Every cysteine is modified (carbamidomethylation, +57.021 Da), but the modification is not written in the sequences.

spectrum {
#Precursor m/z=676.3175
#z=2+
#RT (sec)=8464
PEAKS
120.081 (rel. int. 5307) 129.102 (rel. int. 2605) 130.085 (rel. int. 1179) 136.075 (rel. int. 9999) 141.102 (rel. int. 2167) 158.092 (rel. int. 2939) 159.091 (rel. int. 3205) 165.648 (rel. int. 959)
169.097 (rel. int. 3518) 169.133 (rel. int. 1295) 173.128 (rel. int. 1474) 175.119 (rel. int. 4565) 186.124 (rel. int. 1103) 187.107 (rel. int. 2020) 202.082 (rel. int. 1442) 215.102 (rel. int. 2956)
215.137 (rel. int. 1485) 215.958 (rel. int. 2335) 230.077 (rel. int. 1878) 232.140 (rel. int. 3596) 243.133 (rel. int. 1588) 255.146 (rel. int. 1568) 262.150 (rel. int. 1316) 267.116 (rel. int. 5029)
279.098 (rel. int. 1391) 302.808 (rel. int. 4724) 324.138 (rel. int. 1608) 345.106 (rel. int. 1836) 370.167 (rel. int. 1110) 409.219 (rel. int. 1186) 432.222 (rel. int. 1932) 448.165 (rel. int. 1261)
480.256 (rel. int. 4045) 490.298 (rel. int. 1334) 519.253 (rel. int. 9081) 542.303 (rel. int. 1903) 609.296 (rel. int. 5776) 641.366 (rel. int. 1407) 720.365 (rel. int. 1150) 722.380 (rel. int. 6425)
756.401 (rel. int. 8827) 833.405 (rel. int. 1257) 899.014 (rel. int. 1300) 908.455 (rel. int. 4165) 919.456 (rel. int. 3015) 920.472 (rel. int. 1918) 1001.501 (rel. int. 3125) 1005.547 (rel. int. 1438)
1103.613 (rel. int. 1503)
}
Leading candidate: VDNDWLEAFSR
Conf.: high
Could also be: none
Chemical formula: C60H86N16O20
Calculated mass: 1350.6204 Da
Cleavages seen: 8 of 10
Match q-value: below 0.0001
Source protein: Thiamine-monophosphate kinase (thiL, B4EU21)
Taxon: Proteus mirabilis
Precursor neutral mass: 1350.620 Da
Residues the ladder does not order: V1-D2, N3-D4
Assignments: 120.081: imm F | 158.092: y1-NH3 | 159.091: imm W | 175.119: y1 | 187.107: a2 | 215.102: b2 | 262.150: y2 | 345.106: internal DND | 409.219: y3 | 480.256: y4 | 609.296: y5 | 722.380: y6 | 908.455: y7

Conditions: Species listed for the study: Candida albicans and Proteus mirabilis HI4320. Recorded for this sample: strain: HI4320; medium: KBM cell culture medium; treatment: none (unconditioned medium); time: 5 h. The sample was digested using trypsin. Data were collected on Q Exactive HF.